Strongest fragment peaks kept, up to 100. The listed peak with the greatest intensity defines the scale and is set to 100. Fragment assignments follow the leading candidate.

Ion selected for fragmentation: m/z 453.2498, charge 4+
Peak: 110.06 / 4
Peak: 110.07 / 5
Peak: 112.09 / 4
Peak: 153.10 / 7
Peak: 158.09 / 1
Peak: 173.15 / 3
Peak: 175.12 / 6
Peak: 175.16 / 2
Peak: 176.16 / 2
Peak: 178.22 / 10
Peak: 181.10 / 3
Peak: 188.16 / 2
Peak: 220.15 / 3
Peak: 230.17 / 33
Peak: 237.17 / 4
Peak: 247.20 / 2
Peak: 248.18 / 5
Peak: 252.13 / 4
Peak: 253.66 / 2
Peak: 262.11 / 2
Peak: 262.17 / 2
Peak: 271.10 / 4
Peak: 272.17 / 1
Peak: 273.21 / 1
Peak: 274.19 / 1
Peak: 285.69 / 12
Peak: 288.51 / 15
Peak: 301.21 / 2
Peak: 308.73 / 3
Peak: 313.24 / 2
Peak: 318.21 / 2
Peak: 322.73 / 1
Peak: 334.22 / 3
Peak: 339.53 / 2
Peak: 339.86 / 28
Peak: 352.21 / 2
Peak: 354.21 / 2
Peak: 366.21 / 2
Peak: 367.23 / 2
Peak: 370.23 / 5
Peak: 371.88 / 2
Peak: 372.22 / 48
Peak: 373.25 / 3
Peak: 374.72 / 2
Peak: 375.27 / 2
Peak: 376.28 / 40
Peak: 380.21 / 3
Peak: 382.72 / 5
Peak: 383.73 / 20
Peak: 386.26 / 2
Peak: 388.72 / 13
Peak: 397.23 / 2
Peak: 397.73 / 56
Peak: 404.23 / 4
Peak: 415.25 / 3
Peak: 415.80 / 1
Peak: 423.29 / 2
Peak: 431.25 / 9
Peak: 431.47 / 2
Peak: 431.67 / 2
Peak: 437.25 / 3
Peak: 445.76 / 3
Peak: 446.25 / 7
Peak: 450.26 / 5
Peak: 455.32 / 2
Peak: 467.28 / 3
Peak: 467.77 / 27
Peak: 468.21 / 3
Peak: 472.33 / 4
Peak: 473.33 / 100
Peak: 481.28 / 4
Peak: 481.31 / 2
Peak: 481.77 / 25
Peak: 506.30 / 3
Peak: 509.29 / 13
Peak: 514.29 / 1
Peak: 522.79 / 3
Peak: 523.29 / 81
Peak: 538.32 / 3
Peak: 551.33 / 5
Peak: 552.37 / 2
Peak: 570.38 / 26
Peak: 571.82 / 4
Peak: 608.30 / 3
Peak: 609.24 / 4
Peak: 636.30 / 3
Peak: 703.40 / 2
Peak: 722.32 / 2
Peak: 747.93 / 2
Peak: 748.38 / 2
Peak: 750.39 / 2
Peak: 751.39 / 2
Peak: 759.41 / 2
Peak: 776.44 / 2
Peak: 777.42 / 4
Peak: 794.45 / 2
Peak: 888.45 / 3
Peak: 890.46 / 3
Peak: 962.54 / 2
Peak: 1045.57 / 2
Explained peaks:
376.28 y1 +K(tmt)
473.33 y2 +P
237.17 y2²⁺
570.38 y3 +P
285.69 y3²⁺
334.22 y4²⁺ +P
367.23 b1 +(tmt)-H
262.17 b2²⁺ +R
354.21 b4²⁺ +PS
794.45 b5 +S
397.73 b5²⁺
446.25 b6²⁺ +P
962.54 b7 +A
481.77 b7²⁺
455.32 y2-H2O
552.37 y3-H2O
506.30 b2-NH3
253.66 b2-NH3²⁺
776.44 b5-H2O
777.42 b5-NH3
388.72 b5-H2O²⁺
437.25 b6-H2O²⁺
1045.57 b8-H3PO4
523.29 b8-H3PO4²⁺
571.82 b9-H3PO4²⁺
110.07 Imm-H
112.09 Imm-R-NH3
230.17 cleaved tag
ID: (tmt)-HRPSSPAT(ph)PPPK(tmt), almost certain
Chemical formula: C72[13C]8H131N20[15N]2O23P; Explained intensity: 56%; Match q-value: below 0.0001; Protein: Serine/arginine repetitive matrix protein 1 (Srrm1, Q52KI8); Location: 397-408; Precursor neutral mass: 1808.970 Da; Order taken from the database: P3-S4

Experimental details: This one is from Mus musculus. Lysis, trypsin digestion, TMT labelling, pooling, Fe-NTA phosphopeptide enrichment; nanoLC C18 180 min gradient on Orbitrap Fusion Lumos, DDA with HCD MS2 in Orbitrap. The sample: strain: mouse embryonic fibroblasts; material: cells; medium: 25 mM glucose medium; extract: Fe-NTA phosphopeptide enrichment; mixed genotypes: IRE1 knockout and IRE1 knockout with IRE1-HA re-expression. The protein sample was treated with trypsin for digestion. Acquisition: HCD on Orbitrap Fusion Lumos.